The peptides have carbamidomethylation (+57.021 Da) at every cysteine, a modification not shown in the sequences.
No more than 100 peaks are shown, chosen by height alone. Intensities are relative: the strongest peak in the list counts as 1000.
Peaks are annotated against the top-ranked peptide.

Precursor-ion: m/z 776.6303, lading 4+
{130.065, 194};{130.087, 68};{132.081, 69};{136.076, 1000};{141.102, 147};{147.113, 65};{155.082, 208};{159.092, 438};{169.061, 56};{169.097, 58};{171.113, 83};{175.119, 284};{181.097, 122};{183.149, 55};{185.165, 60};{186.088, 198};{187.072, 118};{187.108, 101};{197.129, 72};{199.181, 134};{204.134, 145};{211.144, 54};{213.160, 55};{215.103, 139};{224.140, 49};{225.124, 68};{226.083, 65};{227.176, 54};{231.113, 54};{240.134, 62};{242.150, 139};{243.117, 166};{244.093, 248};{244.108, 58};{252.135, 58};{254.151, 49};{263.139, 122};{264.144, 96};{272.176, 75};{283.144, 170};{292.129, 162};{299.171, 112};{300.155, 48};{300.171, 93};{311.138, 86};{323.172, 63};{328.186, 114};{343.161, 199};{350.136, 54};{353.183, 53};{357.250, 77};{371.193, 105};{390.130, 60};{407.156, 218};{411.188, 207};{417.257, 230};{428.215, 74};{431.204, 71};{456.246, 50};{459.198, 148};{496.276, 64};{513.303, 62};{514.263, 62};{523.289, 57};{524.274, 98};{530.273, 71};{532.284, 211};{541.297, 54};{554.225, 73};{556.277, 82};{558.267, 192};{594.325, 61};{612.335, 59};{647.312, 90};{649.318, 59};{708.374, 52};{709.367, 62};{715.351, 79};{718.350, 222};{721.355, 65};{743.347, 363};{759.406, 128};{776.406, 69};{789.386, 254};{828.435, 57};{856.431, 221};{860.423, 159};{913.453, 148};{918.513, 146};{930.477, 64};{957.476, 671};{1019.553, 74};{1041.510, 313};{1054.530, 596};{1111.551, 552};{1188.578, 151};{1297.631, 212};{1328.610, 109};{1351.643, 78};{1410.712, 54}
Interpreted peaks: 175.119 is y1 +R | 417.257 is y3 +NK | 532.284 is y4 +D | 647.312 is y5 +D | 718.350 is y6 +A | 789.386 is y7 +A | 860.423 is y8 +A | 957.476 is y9 +P | 1054.530 is y10 +P | 1111.551 is y11 +G | 556.277 is y11 2+ | 1297.631 is y12 +W | 649.318 is y12 2+ | 1410.712 is y13 +L | 459.198 is b4 | 558.267 is b5 +V | 743.347 is b8 +GGA | 856.431 is b9 +L | 913.453 is b10 +G | 1041.510 is b11 +Q | 1188.578 is b12 +F | 1351.643 is b13 +Y | 431.204 is a4 | 530.273 is a5 | 715.351 is a8 | 828.435 is a9 | 141.102 is int PA-CO | 155.082 is int GP | 169.097 is int PA | 171.113 is int LG | 185.165 is int VL-CO | 186.088 is int GQ | 187.072 is int AD | 187.108 is int DV-CO | 213.160 is int VL | 215.103 is int DV | 240.134 is int PAA | 242.150 is int GAL | 244.093 is int QD | 244.108 is int WG | 252.135 is int GPP | 272.176 is int LW-CO | 283.144 is int FY-CO | 292.129 is int YQ | 299.171 is int LGQ | 300.171 is int LW | 311.138 is int FY | 323.172 is int GPPA | 328.186 is int DVL | 343.161 is int QDV | 407.156 is int YQD | 456.246 is int QDVL | 514.263 is int DVLW | 554.225 is int FYQD | 136.076 is immonium Y | 159.092 is immonium W
Sequence: FSSHVGGALGQFYQDVLWGPPAAADDNKR
Reliability: 0.99
Modifications: none; Chemical formula: C140H203N39O42; Theoretical neutral mass: 3102.4948 Da; Precursor error: -0.9 ppm; Matched intensity: 74%; Bond coverage: 20 of 28; From protein: Inter-alpha-trypsin inhibitor heavy chain 4 (ITIH4, A0A3Q2H3F6); Order not fixed by the main ion series: F1-H4, G6-A8, Q14-V16, N27-K28

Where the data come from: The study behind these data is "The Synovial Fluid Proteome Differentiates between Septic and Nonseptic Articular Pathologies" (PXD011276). Taxonomy: Equus caballus. The study profiles the equine synovial fluid proteome to find protein markers that separate septic from non-septic joint disease, and osteoarthritis from osteochondrosis. Synovial fluid from clinically diagnosed horses and from healthy abattoir joints was compared by label-free quantitative proteomics. The runs here cover the healthy, osteoarthritis and osteochondrosis groups. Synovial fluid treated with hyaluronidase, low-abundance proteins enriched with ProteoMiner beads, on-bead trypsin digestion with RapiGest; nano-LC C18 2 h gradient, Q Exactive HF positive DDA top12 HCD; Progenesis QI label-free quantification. Proteins were digested with trypsin.